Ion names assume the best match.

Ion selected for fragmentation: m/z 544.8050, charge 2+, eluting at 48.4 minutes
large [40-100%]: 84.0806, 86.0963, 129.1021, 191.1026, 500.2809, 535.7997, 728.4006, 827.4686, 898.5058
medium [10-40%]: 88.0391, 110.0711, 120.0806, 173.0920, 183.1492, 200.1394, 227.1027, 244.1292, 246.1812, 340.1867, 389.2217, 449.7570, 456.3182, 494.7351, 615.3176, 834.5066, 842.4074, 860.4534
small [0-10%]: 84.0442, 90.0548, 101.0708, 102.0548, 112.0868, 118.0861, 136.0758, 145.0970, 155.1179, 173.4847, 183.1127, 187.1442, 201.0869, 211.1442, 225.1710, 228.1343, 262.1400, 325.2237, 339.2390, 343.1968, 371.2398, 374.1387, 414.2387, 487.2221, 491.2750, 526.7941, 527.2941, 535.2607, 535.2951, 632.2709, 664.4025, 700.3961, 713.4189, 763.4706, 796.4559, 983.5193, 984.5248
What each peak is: y1 = 90.0548, y2 = 191.1026, y3 = 262.1400, b3 = 389.2217, b5 = 615.3176, b6 = 728.4006, b7 = 827.4686, b7^2 = 414.2387, b8 = 898.5058, b8^2 = 449.7570, b9^2 = 500.2809, y2-18 = 173.0920, y3-18 = 244.1292, y4-18 = 343.1968, b3-64 = 325.2237, b6-64 = 664.4025, b7-64 = 763.4706, b8-64 = 834.5066, b9-18^2 = 491.2750, precursor-18^2 = 535.7997, internal-PE = 227.1027, internal-PEI = 340.1867, internal-M(+15.99)PE = 374.1387, internal-LM(+15.99)PE = 487.2221, Imm-E-18 = 84.0442, Imm-K-17 = 84.0806, Imm-L/I = 86.0963, Imm-E = 102.0548
Top hit: KLM(+15.99)PEIVATA [very strong]
Modified residues: oxidation on M3
Molecular formula: C48H85N11O15S
Precursor error: +0.7 ppm
Explained intensity: 64%
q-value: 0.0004
Protein match: Stalled ribosome sensor GCN1 (GCN1, Q92616)
Protein positions: 1734-1743
Protein's organism: Homo sapiens
Measured neutral mass: 1087.595 Da
Stretches of unproven order: K1-M3, P4-E5
Likely co-fragmented peptide: NLM(+15.99)EQPIKV (2+), giving y1 = 118.0861, b2 = 228.1343, y2 = 246.1812, y4 = 456.3182, b5 = 632.2709, y6 = 713.4189, b7 = 842.4074, y7 = 860.4534

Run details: The material is from Homo sapiens. Experimental condition: run type: fraction series; strain: SK-N-MC expressing HLA-A*02:01; material: cells; health: Ewing sarcoma; treatment: interferon gamma; dose: 100 IU/mL; time: 24 h; extract: HLA class I peptides (bb7.2 immunoprecipitation); fraction: 10. Was there a digestion step? No, the peptides were measured without protease treatment. How were the spectra acquired? On Orbitrap Fusion, using HCD.